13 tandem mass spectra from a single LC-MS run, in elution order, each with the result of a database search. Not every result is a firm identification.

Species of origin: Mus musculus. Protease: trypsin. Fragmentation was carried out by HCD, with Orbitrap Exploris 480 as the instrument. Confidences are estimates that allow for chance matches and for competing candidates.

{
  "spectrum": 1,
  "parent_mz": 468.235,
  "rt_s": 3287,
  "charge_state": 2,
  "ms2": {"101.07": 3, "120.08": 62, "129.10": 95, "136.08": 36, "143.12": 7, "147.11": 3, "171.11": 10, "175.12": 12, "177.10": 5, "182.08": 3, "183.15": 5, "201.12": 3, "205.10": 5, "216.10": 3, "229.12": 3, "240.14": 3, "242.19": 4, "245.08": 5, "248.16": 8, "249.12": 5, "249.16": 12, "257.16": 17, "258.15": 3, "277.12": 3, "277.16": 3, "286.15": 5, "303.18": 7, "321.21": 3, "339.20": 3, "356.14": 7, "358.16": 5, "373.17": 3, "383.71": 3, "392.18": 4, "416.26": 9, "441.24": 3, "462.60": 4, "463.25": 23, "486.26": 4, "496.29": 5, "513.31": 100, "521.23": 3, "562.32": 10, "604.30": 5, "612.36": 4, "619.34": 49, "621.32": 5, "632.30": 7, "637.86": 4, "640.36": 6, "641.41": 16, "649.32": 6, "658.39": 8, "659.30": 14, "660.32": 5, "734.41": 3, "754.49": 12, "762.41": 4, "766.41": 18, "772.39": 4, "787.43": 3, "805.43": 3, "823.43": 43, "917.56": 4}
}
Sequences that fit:
#1 LGSDLM(+15.99)QR [good, 90%]
Fragment assignments: 101.07 is immonium Q | 143.12 is a2 | 171.11 is b2 | 175.12 is y1 | 240.14 is b3-18 | 258.15 is b3 | 286.15 is y2-17 | 303.18 is y2 | 373.17 is b4 | 486.26 is b5
Likely co-fragmented peptide: KEDLYLKPIQR, charge 3, m/z 468.27; its peaks: 416.26 is y3 | 513.31 is y4 | 641.41 is y5 | 649.32 is b5 | 754.49 is y6 | 762.41 is b6 | 917.56 is y7

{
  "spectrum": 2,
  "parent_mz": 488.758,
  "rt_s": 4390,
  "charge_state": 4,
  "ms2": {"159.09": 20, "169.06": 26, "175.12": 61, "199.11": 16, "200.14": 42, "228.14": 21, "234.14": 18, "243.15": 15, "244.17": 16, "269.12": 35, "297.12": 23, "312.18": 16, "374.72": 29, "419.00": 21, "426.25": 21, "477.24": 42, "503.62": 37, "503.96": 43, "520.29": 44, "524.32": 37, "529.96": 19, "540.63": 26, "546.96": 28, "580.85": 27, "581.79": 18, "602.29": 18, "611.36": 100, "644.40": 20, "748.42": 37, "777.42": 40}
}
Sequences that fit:
#1 EGGAEGGPHLSVLHSVLHR [good, 90%]
Fragment assignments: 169.06 is b2-18 | 175.12 is y1 | 297.12 is b4-18 | 312.18 is y2 | 374.72 is y6(2+) | 503.62 is y14(3+) | 503.96 is y14(3+)+i | 580.85 is y10(2+) | 611.36 is y5 | 748.42 is y6

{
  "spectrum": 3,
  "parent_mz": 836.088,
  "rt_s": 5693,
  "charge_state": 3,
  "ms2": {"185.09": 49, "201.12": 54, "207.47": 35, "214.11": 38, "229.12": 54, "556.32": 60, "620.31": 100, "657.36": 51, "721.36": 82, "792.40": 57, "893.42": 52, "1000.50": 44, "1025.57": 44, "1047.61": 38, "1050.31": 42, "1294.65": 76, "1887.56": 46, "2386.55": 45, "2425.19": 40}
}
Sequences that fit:
#1 DLLNGVKPQDVDFATTATPTQM(+15.99)K [tentative, 60%]
#2 anything else [tentative, 40%]
Fragment assignments: 201.12 is a2 | 229.12 is b2 | 556.32 is y5-64 | 620.31 is y5 | 657.36 is y6-64 | 721.36 is y6 | 792.40 is y7 | 1294.65 is b12

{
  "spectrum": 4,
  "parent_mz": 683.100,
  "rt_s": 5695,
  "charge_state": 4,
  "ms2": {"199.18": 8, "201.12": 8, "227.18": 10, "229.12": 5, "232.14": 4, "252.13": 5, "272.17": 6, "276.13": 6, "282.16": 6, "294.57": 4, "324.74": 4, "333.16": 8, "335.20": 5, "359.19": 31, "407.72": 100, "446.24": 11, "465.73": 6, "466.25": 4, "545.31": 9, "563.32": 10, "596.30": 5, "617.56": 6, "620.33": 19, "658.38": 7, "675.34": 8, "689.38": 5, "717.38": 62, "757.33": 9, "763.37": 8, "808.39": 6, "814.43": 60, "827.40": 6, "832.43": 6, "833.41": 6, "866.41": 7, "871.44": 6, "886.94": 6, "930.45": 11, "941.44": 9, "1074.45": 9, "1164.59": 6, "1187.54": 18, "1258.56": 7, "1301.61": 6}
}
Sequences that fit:
#1 LGFQVLDTTPYSHSANLAPPGPGHPR [good, 90%]
Fragment assignments: 201.12 is internal-LD-28 | 229.12 is internal-LD | 252.13 is internal-PPG | 272.17 is y2 | 276.13 is internal-FQ | 282.16 is y5(2+) | 333.16 is internal-GFQ | 359.19 is y7(2+) | 407.72 is y8(2+) | 446.24 is b4 | 466.25 is y4 | 545.31 is b5 | 563.32 is y5 | 620.33 is y6 | 658.38 is b6 | 717.38 is y7 | 814.43 is y8 | 866.41 is b16(2+)

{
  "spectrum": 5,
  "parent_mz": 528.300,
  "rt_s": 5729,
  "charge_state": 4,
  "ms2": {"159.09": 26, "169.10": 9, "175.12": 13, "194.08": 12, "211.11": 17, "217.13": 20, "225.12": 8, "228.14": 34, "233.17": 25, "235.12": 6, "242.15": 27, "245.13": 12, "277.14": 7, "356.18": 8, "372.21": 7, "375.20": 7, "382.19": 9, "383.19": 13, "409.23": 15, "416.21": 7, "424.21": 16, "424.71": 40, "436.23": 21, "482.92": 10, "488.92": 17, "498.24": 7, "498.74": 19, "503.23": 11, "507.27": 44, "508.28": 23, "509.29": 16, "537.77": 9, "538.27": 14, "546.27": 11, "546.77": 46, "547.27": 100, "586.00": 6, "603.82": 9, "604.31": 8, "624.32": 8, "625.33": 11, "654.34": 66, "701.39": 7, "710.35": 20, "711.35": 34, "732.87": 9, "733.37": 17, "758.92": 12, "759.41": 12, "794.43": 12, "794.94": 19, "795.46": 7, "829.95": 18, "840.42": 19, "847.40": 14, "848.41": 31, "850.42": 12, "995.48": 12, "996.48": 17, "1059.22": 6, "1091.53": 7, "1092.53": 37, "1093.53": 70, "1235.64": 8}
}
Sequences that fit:
#1 IQIPAAPIREEVAAEIPHR [good, 90%]
Fragment assignments: 175.12 is y1 | 225.12 is b2-17 | 242.15 is b2 | 409.23 is y3 | 436.23 is y11(3+) | 586.00 is y16(3+) | 701.39 is y12-18(2+) | 758.92 is y13(2+) | 794.43 is y14(2+) | 794.94 is b15(2+) | 829.95 is y15(2+)
Likely co-fragmented peptide: VQFIPFHSDLGYR, charge 3, m/z 526.94; its peaks: 228.14 is b2 | 375.20 is b3 | 710.35 is y6 | 847.40 is y7 | 1091.53 is y9

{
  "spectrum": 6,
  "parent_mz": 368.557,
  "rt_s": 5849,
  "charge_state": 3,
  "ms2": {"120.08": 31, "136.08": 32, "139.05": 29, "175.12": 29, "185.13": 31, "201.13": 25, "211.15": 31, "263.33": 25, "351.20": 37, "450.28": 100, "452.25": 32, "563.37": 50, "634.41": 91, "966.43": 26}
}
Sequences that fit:
#1 QDILAIFKR [firm, 99%]
Fragment assignments: 120.08 is immonium F | 175.12 is y1 | 185.13 is internal-LA | 450.28 is y3 | 452.25 is b4-18 | 563.37 is y4 | 634.41 is y5

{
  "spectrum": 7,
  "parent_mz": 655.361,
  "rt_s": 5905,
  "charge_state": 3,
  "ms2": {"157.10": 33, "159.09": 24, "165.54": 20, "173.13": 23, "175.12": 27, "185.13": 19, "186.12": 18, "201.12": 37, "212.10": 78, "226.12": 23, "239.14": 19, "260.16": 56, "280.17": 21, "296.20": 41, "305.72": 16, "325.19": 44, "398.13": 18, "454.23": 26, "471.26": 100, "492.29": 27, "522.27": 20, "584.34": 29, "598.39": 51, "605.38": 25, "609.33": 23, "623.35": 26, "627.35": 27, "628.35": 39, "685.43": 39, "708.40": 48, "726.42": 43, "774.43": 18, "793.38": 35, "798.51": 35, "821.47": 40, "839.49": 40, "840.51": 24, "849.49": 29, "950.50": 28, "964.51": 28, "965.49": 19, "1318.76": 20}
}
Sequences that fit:
#1 ALAHVLSEESELSPLLQK [good, 90%]
Fragment assignments: 185.13 is b2 | 492.29 is b5 | 598.39 is y5 | 605.38 is b6 | 685.43 is y6 | 798.51 is y7 | 821.47 is b8 | 950.50 is b9

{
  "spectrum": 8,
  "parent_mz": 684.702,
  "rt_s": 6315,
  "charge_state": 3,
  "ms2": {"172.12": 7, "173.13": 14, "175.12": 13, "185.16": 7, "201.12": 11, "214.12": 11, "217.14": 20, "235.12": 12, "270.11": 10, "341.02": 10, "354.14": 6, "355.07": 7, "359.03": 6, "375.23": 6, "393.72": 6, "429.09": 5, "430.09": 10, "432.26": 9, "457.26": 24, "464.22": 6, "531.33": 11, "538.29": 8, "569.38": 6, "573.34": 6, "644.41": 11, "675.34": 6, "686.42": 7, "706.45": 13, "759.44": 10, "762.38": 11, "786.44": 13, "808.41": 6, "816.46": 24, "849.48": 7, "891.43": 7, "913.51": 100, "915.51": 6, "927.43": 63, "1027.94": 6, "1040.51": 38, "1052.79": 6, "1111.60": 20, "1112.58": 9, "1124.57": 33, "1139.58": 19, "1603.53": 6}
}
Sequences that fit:
#1 WRPVASDDIVPGDIVSIGR [firm, 99%]
Fragment assignments: 173.13 is internal-SI-28 | 175.12 is y1 | 201.12 is internal-SI | 270.11 is internal-PGD | 432.26 is y4 | 457.26 is y9(2+) | 464.22 is b8(2+) | 531.33 is y5 | 538.29 is y16(3+) | 644.41 is y6 | 759.44 is y7 | 816.46 is y8 | 913.51 is y9 | 927.43 is b8 | 1040.51 is b9 | 1111.60 is a10 | 1139.58 is b10

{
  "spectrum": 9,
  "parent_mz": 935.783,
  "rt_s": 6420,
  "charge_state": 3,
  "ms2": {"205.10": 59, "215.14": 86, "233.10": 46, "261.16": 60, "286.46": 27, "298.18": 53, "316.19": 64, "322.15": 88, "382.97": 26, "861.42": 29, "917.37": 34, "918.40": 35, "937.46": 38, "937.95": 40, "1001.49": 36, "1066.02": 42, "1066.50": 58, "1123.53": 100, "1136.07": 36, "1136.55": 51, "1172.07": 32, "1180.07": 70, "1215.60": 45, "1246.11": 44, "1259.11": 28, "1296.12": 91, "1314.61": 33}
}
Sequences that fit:
#1 TITMLDEQGEQLNRIEEGMDQINK [good, 90%]
Fragment assignments: 205.10 is internal-TM-28 | 215.14 is b2 | 233.10 is internal-TM | 261.16 is y2 | 298.18 is b3-18 | 316.19 is b3 | 937.46 is y16(2+) | 1001.49 is y17(2+) | 1066.02 is y18(2+) | 1123.53 is y19(2+) | 1180.07 is y20(2+) | 1296.12 is y22(2+)

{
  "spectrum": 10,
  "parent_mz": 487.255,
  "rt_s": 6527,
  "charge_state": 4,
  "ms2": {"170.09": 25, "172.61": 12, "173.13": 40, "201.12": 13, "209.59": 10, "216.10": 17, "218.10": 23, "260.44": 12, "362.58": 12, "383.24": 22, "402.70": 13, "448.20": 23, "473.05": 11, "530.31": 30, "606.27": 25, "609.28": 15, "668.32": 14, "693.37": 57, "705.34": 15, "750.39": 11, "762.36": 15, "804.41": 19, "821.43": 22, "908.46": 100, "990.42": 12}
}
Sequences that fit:
#1 NMLHATVATVSQYFHVK [good, 90%]
Fragment assignments: 173.13 is internal-TV-28 | 201.12 is internal-TV | 216.10 is internal-SQ | 218.10 is a2 | 383.24 is y3 | 402.70 is y6-17(2+) | 448.20 is internal-YFH | 530.31 is y4 | 668.32 is b6 | 693.37 is y5 | 804.41 is y6-17 | 821.43 is y6 | 908.46 is y7

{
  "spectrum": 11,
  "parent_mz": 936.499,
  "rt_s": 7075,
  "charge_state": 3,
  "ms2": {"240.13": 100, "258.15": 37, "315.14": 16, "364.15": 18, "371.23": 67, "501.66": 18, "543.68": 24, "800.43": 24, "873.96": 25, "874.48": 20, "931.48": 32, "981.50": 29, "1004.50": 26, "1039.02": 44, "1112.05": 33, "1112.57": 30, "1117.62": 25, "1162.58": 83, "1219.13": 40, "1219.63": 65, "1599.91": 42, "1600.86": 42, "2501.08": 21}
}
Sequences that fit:
#1 GSLIITFDVDFPKEQLTEEAKEGIK [good, 90%]
Fragment assignments: 240.13 is b3-18 | 258.15 is b3 | 364.15 is internal-TFD | 371.23 is b4 | 800.43 is y14(2+) | 873.96 is y15(2+) | 931.48 is y16(2+) | 1112.05 is y19(2+) | 1117.62 is y10 | 1162.58 is y20(2+) | 1219.13 is y21(2+) | 1219.63 is y21(2+)+i

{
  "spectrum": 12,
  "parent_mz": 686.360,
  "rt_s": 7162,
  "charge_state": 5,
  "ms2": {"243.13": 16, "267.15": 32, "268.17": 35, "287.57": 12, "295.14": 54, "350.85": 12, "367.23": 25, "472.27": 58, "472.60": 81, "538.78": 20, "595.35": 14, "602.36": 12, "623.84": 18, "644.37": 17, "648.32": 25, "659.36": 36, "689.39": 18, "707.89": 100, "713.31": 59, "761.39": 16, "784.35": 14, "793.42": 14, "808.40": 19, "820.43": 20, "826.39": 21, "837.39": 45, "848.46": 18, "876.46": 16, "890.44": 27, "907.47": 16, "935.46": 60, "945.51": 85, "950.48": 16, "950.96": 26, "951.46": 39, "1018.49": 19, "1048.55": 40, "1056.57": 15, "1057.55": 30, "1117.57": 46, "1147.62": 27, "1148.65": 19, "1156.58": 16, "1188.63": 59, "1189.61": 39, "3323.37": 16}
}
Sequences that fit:
#1 AYYHLLEQVAPKGDEEGIPAVVIDMSGLREK [firm, 99%]
Fragment assignments: 243.13 is internal-LE | 268.17 is internal-VAP | 367.23 is internal-PAVV | 472.27 is y13(3+) | 472.60 is y13(3+)+i | 602.36 is y5 | 623.84 is y11(2+) | 648.32 is b5 | 659.36 is y12(2+) | 689.39 is y6 | 707.89 is y13(2+) | 761.39 is b6 | 793.42 is b14(2+) | 820.43 is y7 | 848.46 is y16-18(2+) | 890.44 is b7 | 935.46 is y8 | 950.96 is b17(2+) | 951.46 is b17(2+)+i | 1018.49 is b8 | 1048.55 is y9 | 1117.57 is b9 | 1147.62 is y10

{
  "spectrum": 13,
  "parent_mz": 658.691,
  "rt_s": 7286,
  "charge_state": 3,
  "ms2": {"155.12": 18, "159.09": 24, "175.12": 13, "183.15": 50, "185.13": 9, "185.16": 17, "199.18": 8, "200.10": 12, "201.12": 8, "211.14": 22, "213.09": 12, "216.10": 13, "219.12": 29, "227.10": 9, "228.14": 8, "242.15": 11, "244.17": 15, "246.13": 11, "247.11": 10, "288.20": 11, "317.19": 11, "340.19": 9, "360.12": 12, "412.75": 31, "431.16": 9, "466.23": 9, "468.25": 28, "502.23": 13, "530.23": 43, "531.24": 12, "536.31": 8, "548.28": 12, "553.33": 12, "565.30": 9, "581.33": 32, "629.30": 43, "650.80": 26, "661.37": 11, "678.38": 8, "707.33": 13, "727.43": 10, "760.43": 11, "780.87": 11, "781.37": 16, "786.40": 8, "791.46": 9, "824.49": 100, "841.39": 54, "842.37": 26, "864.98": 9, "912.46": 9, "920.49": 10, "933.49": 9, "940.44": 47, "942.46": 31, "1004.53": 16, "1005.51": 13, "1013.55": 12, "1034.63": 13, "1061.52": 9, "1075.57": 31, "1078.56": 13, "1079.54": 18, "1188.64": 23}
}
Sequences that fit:
#1 VPDM(+15.99)AVPDVPLPELQLPK [good, 90%]
Fragment assignments: 244.17 is y2 | 340.19 is internal-LPE | 360.12 is internal-PDM(+15.99) | 412.75 is y7(2+) | 431.16 is internal-PDM(+15.99)A | 466.23 is b5-64 | 468.25 is internal-PELQ | 502.23 is a5 | 530.23 is b5 | 565.30 is b6-64 | 581.33 is internal-PELQL | 629.30 is b6 | 678.38 is internal-PLPELQ | 727.43 is y6 | 824.49 is y7 | 841.39 is b8 | 940.44 is b9 | 1034.63 is y9